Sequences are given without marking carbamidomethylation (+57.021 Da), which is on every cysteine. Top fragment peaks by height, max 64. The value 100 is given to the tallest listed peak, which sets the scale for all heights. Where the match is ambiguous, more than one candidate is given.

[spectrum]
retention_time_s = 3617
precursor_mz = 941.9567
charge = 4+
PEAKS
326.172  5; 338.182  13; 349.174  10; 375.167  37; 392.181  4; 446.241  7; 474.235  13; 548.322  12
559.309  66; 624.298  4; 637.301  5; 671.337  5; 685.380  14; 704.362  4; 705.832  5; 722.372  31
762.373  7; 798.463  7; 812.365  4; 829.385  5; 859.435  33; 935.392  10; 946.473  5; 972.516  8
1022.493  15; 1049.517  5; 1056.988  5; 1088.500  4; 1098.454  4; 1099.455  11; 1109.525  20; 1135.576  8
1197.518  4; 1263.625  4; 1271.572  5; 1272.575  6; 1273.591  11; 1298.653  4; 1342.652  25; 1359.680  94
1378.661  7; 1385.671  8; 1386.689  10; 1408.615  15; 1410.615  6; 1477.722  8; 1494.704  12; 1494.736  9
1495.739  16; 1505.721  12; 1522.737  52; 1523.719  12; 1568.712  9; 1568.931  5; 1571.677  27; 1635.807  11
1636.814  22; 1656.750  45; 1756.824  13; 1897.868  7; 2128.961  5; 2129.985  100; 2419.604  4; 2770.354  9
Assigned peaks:
349.174: y3 +DSK
559.309: y5 +PL
722.372: y6 +Y
859.435: y7 +H
972.516: y8 +I
1135.576: y9 +Y
1263.625: y10 +Q
1378.661: y11 +D
1656.750: y13 +YD
2129.985: y17
338.182: b3 +IHS
548.322: b5 +PI
685.380: b6 +H
798.463: b7 +L
1359.680: b13
1522.737: b14 +Y
1635.807: b15 +I
704.362: y6-18
1056.988: y17-17^2+
1342.652: b13-17
671.337: b13-18^2+
1505.721: b14-17
1494.736: a14
326.172: int(PLD)
375.167: int(PNY)
392.181: int(DYI)
474.235: int(PNYV)
637.301: int(PNYVY)
1495.739: a14 13C
Likeliest peptide: IHSPIHLSNTSGDYIPNYVYDDQYIHYPLDSK, probability 99%
Calculated mass: 3763.7795 Da | Bond coverage: 16 of 31 | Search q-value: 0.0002 | From protein: ATP-dependent 6-phosphofructokinase (pfkA, A0A0B7GZR3) | Protein positions: 18-49 | Measured neutral mass: 3763.798 Da | Residues whose order the peaks leave open: I1-S3, P4-I5, S8-D13, P16-V19, Y20-D21, P28-L29, D30-K32

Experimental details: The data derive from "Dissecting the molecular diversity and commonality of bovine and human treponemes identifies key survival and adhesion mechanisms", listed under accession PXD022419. Conditions of this sample: organism: Treponema phagedenis; material: cell pellet. Digestion enzyme: trypsin. What were the spectra measured on? Q Exactive.